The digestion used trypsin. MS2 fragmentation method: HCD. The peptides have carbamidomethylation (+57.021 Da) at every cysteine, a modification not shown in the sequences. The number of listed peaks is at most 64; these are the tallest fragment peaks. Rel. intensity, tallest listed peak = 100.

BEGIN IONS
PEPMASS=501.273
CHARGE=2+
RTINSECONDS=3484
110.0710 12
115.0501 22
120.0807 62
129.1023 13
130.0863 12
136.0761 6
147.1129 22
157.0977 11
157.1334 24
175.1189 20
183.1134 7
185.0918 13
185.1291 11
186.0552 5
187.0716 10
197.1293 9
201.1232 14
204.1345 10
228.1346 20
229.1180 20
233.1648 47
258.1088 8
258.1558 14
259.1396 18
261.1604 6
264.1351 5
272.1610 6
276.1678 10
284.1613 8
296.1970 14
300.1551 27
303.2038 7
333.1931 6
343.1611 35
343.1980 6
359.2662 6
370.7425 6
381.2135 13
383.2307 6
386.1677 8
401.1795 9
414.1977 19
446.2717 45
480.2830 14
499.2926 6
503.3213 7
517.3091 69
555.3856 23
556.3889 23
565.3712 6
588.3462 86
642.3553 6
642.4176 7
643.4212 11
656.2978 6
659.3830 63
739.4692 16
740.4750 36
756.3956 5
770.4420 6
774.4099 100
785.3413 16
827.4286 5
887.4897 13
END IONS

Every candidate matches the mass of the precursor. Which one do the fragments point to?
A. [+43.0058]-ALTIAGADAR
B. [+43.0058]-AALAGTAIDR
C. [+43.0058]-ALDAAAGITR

C fits best. Matched fragment ions of the b and y series: 7 for A, 4 for B and 13 for C.

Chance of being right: 0.99
Ions assigned: 115.0501 b1+ | 175.1189 y1+ | 187.0716 internal DA | 201.1232 internal LD-CO | 228.1346 b2+ | 229.1180 internal LD | 258.1088 internal DAA | 258.1558 y2-H2O+ | 259.1396 y2-NH3+ | 272.1610 internal GIT | 276.1678 y2+ | 300.1551 internal LDA | 343.1611 b3+ | 343.1980 internal AGIT | 414.1977 b4+ | 446.2717 y4+ | 517.3091 y5+ | 588.3462 y6+ | 642.3553 y7-NH3+ | 659.3830 y7+ | 756.3956 y8-H2O+ | 774.4099 y8+ | 827.4286 b9+ | 887.4897 y9+